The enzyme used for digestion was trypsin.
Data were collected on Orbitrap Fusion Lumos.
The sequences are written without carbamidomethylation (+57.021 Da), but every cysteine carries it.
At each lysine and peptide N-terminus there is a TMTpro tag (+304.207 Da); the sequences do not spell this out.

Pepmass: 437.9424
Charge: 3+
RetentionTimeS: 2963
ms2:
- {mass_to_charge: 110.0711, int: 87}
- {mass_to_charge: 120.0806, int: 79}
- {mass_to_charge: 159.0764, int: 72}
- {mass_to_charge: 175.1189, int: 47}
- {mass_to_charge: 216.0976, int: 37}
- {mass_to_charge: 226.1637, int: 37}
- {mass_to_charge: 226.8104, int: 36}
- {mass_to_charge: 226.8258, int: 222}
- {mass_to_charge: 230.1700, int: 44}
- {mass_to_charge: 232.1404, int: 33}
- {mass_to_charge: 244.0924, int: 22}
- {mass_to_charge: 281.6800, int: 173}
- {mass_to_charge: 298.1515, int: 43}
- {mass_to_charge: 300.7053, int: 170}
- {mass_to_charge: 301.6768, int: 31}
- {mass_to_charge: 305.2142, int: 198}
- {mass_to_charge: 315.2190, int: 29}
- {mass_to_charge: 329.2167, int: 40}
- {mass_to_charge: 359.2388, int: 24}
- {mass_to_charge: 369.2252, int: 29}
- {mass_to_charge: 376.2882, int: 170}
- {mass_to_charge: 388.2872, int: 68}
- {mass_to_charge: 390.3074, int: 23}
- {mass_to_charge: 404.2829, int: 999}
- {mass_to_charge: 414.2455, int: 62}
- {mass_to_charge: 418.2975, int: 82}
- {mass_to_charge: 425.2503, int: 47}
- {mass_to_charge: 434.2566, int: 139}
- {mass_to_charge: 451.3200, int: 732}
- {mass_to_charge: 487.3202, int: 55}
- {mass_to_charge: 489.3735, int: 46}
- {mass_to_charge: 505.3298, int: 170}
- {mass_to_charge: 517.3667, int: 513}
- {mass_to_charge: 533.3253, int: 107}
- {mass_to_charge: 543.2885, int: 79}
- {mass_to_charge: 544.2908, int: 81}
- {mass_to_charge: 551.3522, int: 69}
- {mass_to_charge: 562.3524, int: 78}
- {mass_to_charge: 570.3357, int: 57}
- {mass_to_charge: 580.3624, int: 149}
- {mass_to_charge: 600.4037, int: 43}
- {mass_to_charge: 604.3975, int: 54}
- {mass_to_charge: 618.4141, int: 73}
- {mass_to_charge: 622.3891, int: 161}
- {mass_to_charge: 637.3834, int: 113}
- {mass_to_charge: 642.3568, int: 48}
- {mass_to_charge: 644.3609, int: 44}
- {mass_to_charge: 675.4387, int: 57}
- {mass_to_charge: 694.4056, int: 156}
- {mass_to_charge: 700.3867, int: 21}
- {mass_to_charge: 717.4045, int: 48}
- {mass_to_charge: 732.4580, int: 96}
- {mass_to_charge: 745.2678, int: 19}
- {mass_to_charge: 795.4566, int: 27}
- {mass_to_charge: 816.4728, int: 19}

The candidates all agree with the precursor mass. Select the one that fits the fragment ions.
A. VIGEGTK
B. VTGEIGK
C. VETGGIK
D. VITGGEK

D

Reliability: confident, 99%
Annotated peaks: int(TG) 159.0764; int(TGG) 216.0976; y1^2 226.1637; y4^3 232.1404; int(GGE) 244.0924; y2-18^2 281.6800; cleaved tag 305.2142; a1 376.2882; b1 404.2829; y1 451.3200; a2 489.3735; b2 517.3667; y2-18 562.3524; y2 580.3624; b3-18 600.4037; b3 618.4141; y3 637.3834; b4 675.4387; y4 694.4056; b5 732.4580; y5 795.4566